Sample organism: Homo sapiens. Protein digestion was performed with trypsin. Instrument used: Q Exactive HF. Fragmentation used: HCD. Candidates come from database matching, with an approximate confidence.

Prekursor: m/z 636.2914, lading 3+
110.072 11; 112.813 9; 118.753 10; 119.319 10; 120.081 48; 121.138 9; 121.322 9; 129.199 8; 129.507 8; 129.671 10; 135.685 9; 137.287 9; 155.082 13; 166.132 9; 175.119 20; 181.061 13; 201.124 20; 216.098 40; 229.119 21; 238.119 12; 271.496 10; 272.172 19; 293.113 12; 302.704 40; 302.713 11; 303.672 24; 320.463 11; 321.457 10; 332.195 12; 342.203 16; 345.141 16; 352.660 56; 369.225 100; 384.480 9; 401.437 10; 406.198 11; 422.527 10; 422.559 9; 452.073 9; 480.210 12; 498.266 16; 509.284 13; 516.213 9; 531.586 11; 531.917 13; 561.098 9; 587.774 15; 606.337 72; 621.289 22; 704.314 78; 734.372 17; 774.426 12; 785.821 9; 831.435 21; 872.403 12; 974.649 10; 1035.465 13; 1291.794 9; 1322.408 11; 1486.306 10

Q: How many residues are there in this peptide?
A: 17 amino acid residues.

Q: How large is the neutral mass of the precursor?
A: The value is 1905.852 Da, the product of (m/z − 1.00728) and 3.

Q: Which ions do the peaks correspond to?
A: {"369.225": "y3", "704.314": "y6", "606.337": "y6-98", "352.660": "y6^2", "216.098": "b2", "303.672": "y6-98^2", "621.289": "b5", "229.119": "internal LD", "175.119": "y1", "201.124": "internal LD-28", "272.172": "y2", "734.372": "b6", "345.141": "b3", "342.203": "internal LLD", "509.284": "y5-98", "1035.465": "b9", "155.082": "internal GP", "293.113": "internal EY", "774.426": "y8-98", "872.403": "y8", "406.198": "internal EYL"}

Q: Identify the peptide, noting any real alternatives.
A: SQEYLLDEGPAPGT(ph)PPR
P(correct): 99%